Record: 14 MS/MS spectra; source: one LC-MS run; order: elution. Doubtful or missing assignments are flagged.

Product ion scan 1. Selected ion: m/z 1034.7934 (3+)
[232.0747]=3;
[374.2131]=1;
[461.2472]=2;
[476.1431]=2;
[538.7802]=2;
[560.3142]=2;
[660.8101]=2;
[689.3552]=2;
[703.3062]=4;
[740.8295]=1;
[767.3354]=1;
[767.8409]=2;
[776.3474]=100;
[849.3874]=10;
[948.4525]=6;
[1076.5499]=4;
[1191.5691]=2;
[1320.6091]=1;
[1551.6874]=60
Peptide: TLYEMELSQM[Oxidation]QSHASDTSVVLSMDNNR
How sure: outside chance
Not ruled out: none
Peak labels: b6 at 767.34; y7 at 849.39; y8 at 948.45; p(2+) at 1551.69

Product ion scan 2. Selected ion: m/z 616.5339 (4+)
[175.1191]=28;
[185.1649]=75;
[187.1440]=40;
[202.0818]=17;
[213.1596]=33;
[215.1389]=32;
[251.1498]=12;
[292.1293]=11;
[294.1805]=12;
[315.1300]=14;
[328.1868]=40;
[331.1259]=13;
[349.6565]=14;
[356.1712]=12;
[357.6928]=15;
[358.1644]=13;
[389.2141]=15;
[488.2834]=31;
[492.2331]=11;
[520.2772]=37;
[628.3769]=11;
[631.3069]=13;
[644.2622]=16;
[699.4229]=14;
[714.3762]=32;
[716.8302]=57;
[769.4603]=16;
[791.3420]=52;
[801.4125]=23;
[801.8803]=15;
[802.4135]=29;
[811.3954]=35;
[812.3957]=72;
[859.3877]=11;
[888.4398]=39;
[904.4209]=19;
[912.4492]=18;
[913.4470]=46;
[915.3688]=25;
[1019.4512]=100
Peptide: AFHC[Carbamidomethyl]QVDGLGDEDKSSPEVVDR isolated at M+3
How sure: secure
Not ruled out: none
Modified residues: carbamidomethylation on C4
Elemental formula: C102H158N30O39S
Cleavages seen: 12 of 21
Peak labels: y1 at 175.12; EVV internal at 328.19; b3 at 356.17; y6(2+) at 357.69; y3 at 389.21; y4 at 488.28; b5 at 644.26; y6 at 714.38; y13(2+) at 716.83; y7 at 801.41; y15(2+) at 801.88; y7 13C at 802.41; y16(2+) at 859.39; y8 at 888.44; b8 at 915.37

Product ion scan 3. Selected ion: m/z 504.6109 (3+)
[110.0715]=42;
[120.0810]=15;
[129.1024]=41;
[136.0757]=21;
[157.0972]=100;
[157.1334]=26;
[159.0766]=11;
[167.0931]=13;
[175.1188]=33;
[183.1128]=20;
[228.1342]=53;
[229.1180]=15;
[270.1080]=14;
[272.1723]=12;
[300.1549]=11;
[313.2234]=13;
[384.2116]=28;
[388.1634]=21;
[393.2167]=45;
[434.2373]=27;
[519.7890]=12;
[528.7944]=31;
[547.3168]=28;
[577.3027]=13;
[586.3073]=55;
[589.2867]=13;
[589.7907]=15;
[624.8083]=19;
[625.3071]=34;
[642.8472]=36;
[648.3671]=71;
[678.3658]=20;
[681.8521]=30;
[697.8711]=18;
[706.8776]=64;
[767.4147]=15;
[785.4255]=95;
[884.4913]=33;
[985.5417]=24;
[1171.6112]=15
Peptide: no confident match

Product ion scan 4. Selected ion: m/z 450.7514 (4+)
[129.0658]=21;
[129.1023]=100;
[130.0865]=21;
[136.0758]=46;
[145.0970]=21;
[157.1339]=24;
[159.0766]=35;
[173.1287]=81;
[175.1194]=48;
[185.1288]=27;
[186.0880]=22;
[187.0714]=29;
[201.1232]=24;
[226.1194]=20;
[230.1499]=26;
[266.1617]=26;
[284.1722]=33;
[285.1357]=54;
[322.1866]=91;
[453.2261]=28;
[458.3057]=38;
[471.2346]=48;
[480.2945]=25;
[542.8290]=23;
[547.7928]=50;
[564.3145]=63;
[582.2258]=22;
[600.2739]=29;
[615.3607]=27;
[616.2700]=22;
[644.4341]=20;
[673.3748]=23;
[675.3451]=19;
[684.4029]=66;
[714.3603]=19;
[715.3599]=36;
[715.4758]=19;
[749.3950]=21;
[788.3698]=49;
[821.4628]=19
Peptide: NTRDEVLDKIFLAHK isolated at M+1
How sure: probable
Not ruled out: none
Modified residues: none
Elemental formula: C80H131N23O24
Cleavages seen: 4 of 14
Peak labels: y1-H2O at 129.10; y1-NH3 at 130.09; y2-H2O at 266.16; y2 at 284.17; y9(2+) at 542.83; y5 at 615.36; b5 at 616.27; b13-H2O(2+) at 749.40

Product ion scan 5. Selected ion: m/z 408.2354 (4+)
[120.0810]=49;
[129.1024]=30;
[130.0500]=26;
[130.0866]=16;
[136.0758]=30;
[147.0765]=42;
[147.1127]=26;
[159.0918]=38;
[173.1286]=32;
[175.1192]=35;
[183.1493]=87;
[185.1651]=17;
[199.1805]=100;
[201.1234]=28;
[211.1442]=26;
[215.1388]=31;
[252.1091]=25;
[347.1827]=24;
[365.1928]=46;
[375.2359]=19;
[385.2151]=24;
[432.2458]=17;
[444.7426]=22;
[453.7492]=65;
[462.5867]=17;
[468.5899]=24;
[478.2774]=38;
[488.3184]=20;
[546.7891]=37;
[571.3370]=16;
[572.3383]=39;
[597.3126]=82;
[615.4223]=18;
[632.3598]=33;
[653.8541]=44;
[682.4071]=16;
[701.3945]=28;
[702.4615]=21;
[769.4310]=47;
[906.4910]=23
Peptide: LLPLTWHSH[Carbamidomethyl]ISLR
How sure: favoured
Not ruled out: none
Peak labels: immonium W at 159.09; IS-CO internal at 173.13; y1 at 175.12; LP-CO internal at 183.15; a2 at 199.18; IS internal at 201.12; LP internal at 211.14; LT internal at 215.14; y3 at 375.24; y6(2+) at 385.22; y7-H2O(2+) at 444.74; y7(2+) at 453.75; y11(3+) at 468.59; y4 at 488.32; y8(2+) at 546.79; y9(2+) at 597.31; y10(2+) at 653.85; y6 at 769.43; y7 at 906.49

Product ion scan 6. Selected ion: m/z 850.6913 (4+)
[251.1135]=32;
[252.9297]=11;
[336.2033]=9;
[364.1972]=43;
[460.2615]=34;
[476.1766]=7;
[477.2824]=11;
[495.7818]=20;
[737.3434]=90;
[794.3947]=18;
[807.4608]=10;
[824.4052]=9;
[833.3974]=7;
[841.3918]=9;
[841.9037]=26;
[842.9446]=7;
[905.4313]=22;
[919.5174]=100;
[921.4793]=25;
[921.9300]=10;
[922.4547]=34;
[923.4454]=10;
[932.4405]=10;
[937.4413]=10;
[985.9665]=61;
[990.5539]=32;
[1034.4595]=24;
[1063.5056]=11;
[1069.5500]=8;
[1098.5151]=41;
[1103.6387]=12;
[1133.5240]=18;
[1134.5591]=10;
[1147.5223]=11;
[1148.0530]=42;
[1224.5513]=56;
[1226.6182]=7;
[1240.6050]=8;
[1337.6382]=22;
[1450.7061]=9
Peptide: TGRPVNMTVDLEREDEQPGAVIAPFFPQKR isolated at M+2
How sure: uncertain
Not ruled out: none
Peak labels: y7(2+) at 460.26; y8(2+) at 495.78; y7 at 919.52; b16(2+) at 921.93; b17(2+) at 985.97; y8 at 990.55; b20(2+) at 1098.52; y9 at 1103.64; b21(2+) at 1148.05

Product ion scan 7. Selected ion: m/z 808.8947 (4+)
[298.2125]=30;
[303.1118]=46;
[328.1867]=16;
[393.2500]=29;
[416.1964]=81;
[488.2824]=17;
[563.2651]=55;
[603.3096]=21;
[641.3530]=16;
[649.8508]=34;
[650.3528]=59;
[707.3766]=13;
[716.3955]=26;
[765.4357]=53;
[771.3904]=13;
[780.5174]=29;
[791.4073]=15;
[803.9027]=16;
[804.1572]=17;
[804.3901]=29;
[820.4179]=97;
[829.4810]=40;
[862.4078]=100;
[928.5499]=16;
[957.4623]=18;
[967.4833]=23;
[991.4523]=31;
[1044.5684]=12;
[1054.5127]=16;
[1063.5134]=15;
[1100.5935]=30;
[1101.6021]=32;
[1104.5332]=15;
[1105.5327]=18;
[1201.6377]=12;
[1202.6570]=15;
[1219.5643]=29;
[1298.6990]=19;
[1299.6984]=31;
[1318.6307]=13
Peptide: EGEKDVLWPC[Carbamidomethyl]DPDRTIITHFPADNYIK isolated at M+3
How sure: probable
Not ruled out: none
Modified residues: carbamidomethylation on C10
Elemental formula: C145H217N37O45S
Cleavages seen: 8 of 26
Peak labels: DVL internal at 328.19; y10(2+) at 603.31; y12-H2O(2+) at 707.38; y12(2+) at 716.40; b7 at 771.39; p-NH3(4+) at 803.90; p-NH3(4+) 13C at 804.16; y7 at 820.42; b8 at 957.46; y8 at 967.48; b9 at 1054.51; b18(2+) at 1063.51; y9 at 1104.53; y9 13C at 1105.53

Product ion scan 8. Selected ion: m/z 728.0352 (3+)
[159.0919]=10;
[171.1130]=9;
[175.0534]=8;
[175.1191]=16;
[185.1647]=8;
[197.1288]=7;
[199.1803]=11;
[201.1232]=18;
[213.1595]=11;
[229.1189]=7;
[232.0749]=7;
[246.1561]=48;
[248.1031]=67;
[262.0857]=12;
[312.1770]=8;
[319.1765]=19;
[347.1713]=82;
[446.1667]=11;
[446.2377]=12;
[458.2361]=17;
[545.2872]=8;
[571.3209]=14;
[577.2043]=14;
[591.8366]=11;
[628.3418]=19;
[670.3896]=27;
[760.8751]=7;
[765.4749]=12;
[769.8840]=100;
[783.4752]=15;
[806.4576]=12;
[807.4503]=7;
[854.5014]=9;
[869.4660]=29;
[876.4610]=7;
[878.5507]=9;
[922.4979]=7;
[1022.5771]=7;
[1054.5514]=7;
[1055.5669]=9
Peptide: [Carbamyl]-GFVVPTPPEC[Carbamidomethyl]NSAIVLPDAR
How sure: probable
Not ruled out: none
Modified residues: carbamylation on the N-terminus and carbamidomethylation on C10
Elemental formula: C96H152N26O30S
Cleavages seen: 11 of 19
Peak labels: y1 at 175.12; IV-CO internal at 185.16; VP internal at 197.13; IV internal at 213.16; y2 at 246.16; b2 at 248.10; a3 at 319.18; b3 at 347.17; b4 at 446.24; y4 at 458.24; y5 at 571.32; y6 at 670.39; y14-H2O(2+) at 760.88; y14(2+) at 769.88; y7 at 783.48; y8 at 854.50

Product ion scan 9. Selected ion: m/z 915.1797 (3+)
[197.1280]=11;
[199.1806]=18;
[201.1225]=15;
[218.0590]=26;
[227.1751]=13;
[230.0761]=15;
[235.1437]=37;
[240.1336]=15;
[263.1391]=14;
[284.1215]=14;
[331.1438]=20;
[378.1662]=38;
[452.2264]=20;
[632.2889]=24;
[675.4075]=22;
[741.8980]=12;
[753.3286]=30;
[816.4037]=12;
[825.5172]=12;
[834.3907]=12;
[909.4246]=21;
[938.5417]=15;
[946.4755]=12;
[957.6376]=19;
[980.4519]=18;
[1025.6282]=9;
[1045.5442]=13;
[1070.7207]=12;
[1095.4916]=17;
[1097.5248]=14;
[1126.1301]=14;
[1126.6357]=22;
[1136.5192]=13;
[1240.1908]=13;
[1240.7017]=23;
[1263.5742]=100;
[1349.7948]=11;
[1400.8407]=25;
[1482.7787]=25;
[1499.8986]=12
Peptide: YVDISGNSLKDLSPLNSLTHLLTLK isolated at M+2
How sure: probable
Not ruled out: none
Modified residues: none
Elemental formula: C123H205N31O39
Cleavages seen: 6 of 24
Peak labels: a2 at 235.14; b2 at 263.14; b3 at 378.17; y12(2+) at 675.41; y7 at 825.52; y9 at 1025.63; y21(2+) at 1126.13; y21(2+) 13C at 1126.64; y23(2+) at 1240.19; y23(2+) 13C at 1240.70; y12 at 1349.79

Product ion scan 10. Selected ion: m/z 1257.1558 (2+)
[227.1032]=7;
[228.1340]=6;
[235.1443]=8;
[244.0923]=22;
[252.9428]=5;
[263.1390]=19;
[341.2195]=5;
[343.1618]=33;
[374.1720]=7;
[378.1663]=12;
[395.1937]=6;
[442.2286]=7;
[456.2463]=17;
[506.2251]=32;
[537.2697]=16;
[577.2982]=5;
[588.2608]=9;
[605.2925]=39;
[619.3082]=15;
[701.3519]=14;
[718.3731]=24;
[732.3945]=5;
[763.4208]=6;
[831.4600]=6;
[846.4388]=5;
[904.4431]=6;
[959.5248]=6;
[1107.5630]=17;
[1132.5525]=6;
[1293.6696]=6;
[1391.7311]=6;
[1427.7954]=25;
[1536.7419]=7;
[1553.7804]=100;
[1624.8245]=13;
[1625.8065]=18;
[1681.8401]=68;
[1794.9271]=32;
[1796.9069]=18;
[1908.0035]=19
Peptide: YVDQVIIGAPYSVSQELIDQFK isolated at M+1
How sure: secure
Not ruled out: none
Modified residues: none
Elemental formula: C116H178N26O36
Cleavages seen: 11 of 21
Peak labels: QV internal at 228.13; a2 at 235.14; DQ internal at 244.09; b2 at 263.14; QVI internal at 341.22; VDQ internal at 343.16; b3 at 378.17; VDQV internal at 442.23; DQVI internal at 456.25; b4 at 506.23; y4 at 537.27; a5 at 577.30; b5-NH3 at 588.26; b5 at 605.29; b6-NH3 at 701.35; b6 at 718.37; b7 at 831.46; b9 at 959.52; y9 at 1107.56; y11 at 1293.67; y13-NH3 at 1536.74; y13 at 1553.78; y14 at 1624.82; y15 at 1681.84; y16 at 1794.93; y17 at 1908.00

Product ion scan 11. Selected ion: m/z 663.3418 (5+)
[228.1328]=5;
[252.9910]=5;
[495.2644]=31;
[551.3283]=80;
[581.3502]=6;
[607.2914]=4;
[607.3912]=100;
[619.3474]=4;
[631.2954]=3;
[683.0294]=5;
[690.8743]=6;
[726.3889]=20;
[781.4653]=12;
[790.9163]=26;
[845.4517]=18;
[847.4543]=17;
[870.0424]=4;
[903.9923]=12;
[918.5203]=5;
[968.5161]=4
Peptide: GNYTEQDASALVQQILEAADYLHSLGIVHR isolated at M+1
How sure: probable
Not ruled out: none
Modified residues: none
Elemental formula: C145H227N41O48
Cleavages seen: 8 of 29
Peak labels: y5 at 581.35; y12(2+) at 690.87; y13(2+) at 726.39; y7 at 781.47; y14(2+) at 790.92; y15(2+) at 847.45; y16(2+) at 903.99; y8 at 918.52

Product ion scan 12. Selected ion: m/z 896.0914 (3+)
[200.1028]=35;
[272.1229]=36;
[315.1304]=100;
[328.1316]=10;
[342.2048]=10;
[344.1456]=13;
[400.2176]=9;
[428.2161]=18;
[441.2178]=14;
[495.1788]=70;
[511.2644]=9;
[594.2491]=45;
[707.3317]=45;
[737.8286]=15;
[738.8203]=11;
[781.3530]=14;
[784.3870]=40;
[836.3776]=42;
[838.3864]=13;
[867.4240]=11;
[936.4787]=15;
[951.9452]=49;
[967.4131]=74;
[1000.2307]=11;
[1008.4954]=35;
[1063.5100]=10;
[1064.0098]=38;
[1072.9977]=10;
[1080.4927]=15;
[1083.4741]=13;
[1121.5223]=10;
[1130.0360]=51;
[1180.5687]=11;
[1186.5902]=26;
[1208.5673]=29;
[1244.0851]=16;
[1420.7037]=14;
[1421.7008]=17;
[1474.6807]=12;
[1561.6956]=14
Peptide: [Carbamyl]-GVDLDQLLDLSHEQLMELVC[Carbamidomethyl]C[Carbamidomethyl]R
How sure: probable
Not ruled out: none
Modified residues: carbamylation on the N-terminus, carbamidomethylation on C20 and carbamidomethylation on C21
Elemental formula: C111H184N32O39S3
Cleavages seen: 14 of 21
Peak labels: b2 at 200.10; b3 at 315.13; LLD internal at 342.20; DLD internal at 344.15; a4 at 400.22; b4 at 428.22; y3 at 495.18; y4 at 594.25; y5 at 707.33; y11(2+) at 737.83; y12(2+) at 781.35; b7 at 784.39; y6 at 836.38; y15(2+) at 951.95; y7 at 967.41; y16(2+) at 1008.50; y17-H2O(2+) at 1063.51; y17-NH3(2+) at 1064.01; y8 at 1080.49; y18-NH3(2+) at 1121.52; y18(2+) at 1130.04; y19(2+) at 1186.59; y9 at 1208.57; y20(2+) at 1244.09; y11 at 1474.68; y12 at 1561.70

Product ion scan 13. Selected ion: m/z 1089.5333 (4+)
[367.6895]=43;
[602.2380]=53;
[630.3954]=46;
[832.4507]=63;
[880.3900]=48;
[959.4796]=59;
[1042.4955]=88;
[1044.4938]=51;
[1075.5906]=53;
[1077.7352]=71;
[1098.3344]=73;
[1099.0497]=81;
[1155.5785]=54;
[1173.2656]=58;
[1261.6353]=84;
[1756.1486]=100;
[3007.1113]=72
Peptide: SGDVENPENLQDLTGFVQTLLTQMQDKFQNMSDQIITR isolated at M+1
How sure: uncertain
Not ruled out: none
Peak labels: b6 at 602.24; y5 at 630.40; y7 at 832.45; y17(2+) at 1042.50; y18(2+) at 1099.05; y19(2+) at 1155.58; y21-NH3(2+) at 1261.64

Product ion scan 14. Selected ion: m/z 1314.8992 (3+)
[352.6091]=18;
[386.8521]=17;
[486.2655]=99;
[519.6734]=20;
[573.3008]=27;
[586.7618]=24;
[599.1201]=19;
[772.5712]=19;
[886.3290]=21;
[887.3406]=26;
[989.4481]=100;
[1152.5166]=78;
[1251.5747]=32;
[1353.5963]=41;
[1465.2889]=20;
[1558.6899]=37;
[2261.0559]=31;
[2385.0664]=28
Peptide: EFFMDSEPC[Carbamidomethyl]TLDC[Carbamidomethyl]TM[Oxidation]FGLLAC[Carbamidomethyl]FVYGTEESPQNK isolated at M+3
How sure: uncertain
Not ruled out: none
Peak labels: y4 at 486.27; y5 at 573.30; b7 at 886.33; y9 at 989.45; y10 at 1152.52; y11 at 1251.57; y13 at 1558.69

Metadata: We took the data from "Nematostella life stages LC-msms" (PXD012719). The sample was prepared from Nematostella vectensis. For digestion, trypsin was used. Mass spectrometer Q Exactive, fragmentation HCD.